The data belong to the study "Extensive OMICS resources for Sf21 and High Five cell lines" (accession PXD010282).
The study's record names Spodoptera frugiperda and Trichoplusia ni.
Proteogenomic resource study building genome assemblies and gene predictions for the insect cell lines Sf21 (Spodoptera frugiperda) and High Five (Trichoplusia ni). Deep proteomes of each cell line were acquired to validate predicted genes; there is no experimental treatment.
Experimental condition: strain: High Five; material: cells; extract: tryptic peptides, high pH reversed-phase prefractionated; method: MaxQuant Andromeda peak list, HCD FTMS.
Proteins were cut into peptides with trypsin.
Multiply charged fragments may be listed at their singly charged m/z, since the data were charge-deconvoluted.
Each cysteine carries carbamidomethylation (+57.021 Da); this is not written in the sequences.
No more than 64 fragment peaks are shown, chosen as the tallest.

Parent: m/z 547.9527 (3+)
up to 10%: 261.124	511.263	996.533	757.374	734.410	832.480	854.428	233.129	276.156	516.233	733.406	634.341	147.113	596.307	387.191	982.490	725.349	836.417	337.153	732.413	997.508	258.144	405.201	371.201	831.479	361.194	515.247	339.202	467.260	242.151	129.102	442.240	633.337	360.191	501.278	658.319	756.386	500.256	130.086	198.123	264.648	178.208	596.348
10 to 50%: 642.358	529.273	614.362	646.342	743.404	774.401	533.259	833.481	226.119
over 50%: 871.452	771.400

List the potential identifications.
VRDASLEPQIQEEK, 0.99

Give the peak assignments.
129.102: y(1)-H2O
130.086: y(1)-NH3
147.113: y(1)
198.123: internal-PQ-CO
226.119: internal-PQ
242.151: internal-QI
258.144: y(2)-H2O
276.156: y(2)
339.202: internal-PQI
371.201: b(3)
387.191: y(3)-H2O
405.201: y(3)
442.240: b(4)
467.260: internal-PQIQ
501.278: a(5)
511.263: b(5)-H2O
515.247: y(4)-H2O
516.233: y(4)-NH3
529.273: b(5)
533.259: y(4)
596.307: internal-PQIQE
614.362: a(6)
642.358: b(6)
646.342: y(5)
725.349: internal-PQIQEE
743.404: a(7)
756.386: y(6)-H2O
757.374: y(6)-NH3
771.400: b(7)
774.401: y(6)
854.428: y(7)-NH3
871.452: y(7)
982.490: y(8)-H2O

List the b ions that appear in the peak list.
b3, b4, b5, b6 and b7.

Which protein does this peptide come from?
Nesprin-1-like isoform X1 (LOC113497210, A0A7E5VVT2, Trichoplusia ni), residues 10003 to 10016.